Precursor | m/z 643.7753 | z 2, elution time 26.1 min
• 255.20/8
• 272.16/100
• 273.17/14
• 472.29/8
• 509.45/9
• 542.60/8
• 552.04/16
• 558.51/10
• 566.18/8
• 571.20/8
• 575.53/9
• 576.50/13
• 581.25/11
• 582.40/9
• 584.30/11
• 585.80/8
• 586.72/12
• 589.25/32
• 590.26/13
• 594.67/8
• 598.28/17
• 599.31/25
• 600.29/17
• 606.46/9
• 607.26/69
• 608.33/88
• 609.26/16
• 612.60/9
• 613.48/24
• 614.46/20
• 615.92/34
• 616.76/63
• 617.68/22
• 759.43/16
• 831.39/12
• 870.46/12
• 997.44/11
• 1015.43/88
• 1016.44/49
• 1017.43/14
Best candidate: ALGSAQY(+79.97)EDPR, probability 0.90
PTMs: phosphorylation on Y7; Calculated mass: 1285.5340 Da; Intensity explained: 40%; Bond coverage: 4 of 10; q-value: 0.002; Species: Homo sapiens; Neutral mass: 1285.536 Da; Residues the ladder does not order: G3-Q6, Y7-D9, P10-R11
Fragment ions: y2-NH3 = 255.20; y2 = 272.16; y9++ = 552.04; y10++ = 608.33; y5 = 759.43; b9-H2O = 997.44; b9 = 1015.43; b9 M+1 = 1016.44

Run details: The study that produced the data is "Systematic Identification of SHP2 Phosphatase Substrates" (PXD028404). The sample analysed here came from Homo sapiens. Sample details: strain: HEK293 SHP2 knockout; material: cells; genotype: wild-type SHP2; treatment: EGF; extract: global, PT66 phosphotyrosine antibody and PolyMAC enrichment. Digestion enzyme: trypsin. Spectra were acquired by CID fragmentation; the instrument was LTQ Orbitrap Velos. Expect fragment mass errors of up to 0.5 m/z.